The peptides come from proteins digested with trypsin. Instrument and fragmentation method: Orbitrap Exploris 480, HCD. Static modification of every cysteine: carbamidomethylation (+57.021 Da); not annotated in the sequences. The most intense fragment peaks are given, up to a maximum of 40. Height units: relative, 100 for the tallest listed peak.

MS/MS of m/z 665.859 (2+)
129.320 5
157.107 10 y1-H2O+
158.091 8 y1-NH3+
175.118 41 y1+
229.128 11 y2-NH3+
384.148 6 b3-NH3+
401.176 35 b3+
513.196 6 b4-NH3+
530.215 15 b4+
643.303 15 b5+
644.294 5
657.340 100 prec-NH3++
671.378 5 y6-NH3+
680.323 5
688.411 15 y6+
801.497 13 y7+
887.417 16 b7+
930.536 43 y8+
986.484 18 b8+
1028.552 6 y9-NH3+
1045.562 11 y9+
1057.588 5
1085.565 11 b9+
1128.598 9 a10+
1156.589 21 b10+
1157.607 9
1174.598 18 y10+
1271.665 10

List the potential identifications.
REDEIPFVVAR (0.99)

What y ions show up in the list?
y1, y6, y7, y8, y9 and y10.

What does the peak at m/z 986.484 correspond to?
At m/z 986.484: b8+, corresponding to the first 8 residues (REDEIPFV), charge 1+.

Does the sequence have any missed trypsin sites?
1 missed, following R1.